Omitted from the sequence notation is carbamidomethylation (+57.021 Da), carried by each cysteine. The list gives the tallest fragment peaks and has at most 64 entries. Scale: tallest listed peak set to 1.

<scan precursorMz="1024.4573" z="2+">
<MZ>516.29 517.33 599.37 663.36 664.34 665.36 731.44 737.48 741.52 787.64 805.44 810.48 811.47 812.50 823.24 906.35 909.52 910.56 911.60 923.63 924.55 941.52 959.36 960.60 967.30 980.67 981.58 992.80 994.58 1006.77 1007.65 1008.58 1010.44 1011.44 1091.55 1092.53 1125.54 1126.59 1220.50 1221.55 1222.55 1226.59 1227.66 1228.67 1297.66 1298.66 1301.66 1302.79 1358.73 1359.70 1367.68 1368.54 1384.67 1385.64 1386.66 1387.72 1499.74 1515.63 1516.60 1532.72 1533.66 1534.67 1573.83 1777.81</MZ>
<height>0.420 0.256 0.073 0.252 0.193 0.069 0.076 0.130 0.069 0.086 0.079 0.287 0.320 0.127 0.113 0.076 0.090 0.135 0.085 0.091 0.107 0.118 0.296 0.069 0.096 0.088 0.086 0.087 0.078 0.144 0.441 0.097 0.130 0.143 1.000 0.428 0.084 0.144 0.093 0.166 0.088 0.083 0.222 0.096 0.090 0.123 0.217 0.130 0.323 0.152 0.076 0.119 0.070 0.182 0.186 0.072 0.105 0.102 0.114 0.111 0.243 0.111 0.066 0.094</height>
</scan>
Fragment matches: 516.29 is y4, 663.36 is y5, 810.48 is y6, 909.52 is y7, 1125.54 is y9, 1226.59 is y10, 1297.66 is y11, 1384.67 is y12, 923.63 is y16^2+, 664.34 is b6, 1385.64 is b13, 1532.72 is b14, 805.44 is b8-NH3, 906.35 is b9-NH3, 1220.50 is b12-H2O, 1221.55 is b12-NH3, 1368.54 is b13-NH3, 1515.63 is b14-NH3, 1010.44 is y8 or a10, 665.36 is b6 13C, 1222.55 is b12-NH3 13C, 1386.66 is b13 13C, 1516.60 is b14-NH3 13C
Proposed sequence: DSEAFNSATDTVFM[Oxidation]PFPR [near certain]
Modified residues: oxidation on M14 | Precursor error: +0.4 ppm | Explained intensity: 31% | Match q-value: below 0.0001 | Neutral mass: 2046.900 Da

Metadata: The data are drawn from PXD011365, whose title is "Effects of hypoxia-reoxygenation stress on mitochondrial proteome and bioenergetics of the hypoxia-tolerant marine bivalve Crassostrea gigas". Sample origin: Magallana gigas. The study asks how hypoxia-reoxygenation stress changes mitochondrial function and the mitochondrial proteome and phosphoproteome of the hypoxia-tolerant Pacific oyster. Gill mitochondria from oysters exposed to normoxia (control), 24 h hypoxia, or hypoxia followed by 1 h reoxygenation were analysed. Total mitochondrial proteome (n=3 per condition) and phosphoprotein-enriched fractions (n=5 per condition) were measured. Enzyme used for proteolysis: trypsin. Fragment masses are of low resolution, good to about 0.5 m/z.